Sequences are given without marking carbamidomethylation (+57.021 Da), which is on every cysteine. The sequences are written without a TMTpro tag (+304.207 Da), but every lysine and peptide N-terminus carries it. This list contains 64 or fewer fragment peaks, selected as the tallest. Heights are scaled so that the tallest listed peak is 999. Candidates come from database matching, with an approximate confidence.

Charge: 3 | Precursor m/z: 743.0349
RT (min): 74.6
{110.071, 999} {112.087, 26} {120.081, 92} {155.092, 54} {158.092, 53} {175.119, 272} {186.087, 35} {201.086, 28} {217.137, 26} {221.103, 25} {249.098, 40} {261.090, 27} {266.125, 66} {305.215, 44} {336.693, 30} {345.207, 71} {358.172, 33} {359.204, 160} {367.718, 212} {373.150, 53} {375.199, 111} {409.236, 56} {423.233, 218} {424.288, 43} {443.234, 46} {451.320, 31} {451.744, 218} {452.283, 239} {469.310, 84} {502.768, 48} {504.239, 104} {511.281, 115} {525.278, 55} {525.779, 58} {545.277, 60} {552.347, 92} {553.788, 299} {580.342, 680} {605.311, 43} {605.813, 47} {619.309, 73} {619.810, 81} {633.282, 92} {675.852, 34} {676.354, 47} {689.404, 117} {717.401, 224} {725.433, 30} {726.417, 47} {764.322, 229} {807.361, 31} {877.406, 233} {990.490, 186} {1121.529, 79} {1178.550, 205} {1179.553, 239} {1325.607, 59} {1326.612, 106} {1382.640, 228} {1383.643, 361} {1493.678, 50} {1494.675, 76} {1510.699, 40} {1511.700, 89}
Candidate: FQHQGFGMLLMEEAER
Assignment confidence: firm
Modifications: only the fixed ones
Error: -2.6 ppm
Bonds covered: 14 of 15
Species: Homo sapiens
Neutral mass: 2226.083 Da
Residues whose order the peaks leave open: A14-E15
Peak labels:
| m/z | ion |
|---|---|
| 110.07 | Imm-H |
| 112.09 | Imm-R-NH3 |
| 120.08 | Imm-F |
| 158.09 | y1-NH3 |
| 175.12 | y1 |
| 186.09 | internal QG |
| 201.09 | internal EA |
| 261.09 | internal ME |
| 266.13 | internal QH |
| 305.22 | intact tag |
| 358.17 | y3-NH3 |
| 359.20 | b3 2+ |
| 375.20 | y3 |
| 423.23 | b4 2+ |
| 424.29 | a1 |
| 443.23 | b5-NH3 2+ |
| 451.74 | b5 2+ |
| 452.28 | b1 |
| 504.24 | y4 |
| 525.28 | b6 2+ |
| 525.78 | b6 2+ M+1 |
| 545.28 | b7-NH3 2+ |
| 552.35 | a2 |
| 553.79 | b7 2+ |
| 580.34 | b2 |
| 619.31 | b8 2+ |
| 619.81 | b8 2+ M+1 |
| 633.28 | y5 |
| 675.85 | b9 2+ |
| 676.35 | b9 2+ M+1 |
| 689.40 | a3 |
| 717.40 | b3 |
| 764.32 | y6 |
| 877.41 | y7 |
| 990.49 | y8 |
| 1121.53 | y9 |
| 1178.55 | y10 |
| 1179.55 | y10 M+1 |
| 1325.61 | y11 |
| 1382.64 | y12 |
| 1383.64 | y12 M+1 |
| 1493.68 | y13-NH3 |
| 1494.68 | y13-NH3 M+1 |
| 1510.70 | y13 |

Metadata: The sample originates from Homo sapiens. Sample conditions: material: cells. Digest: trypsin. Fragment ions were generated by HCD.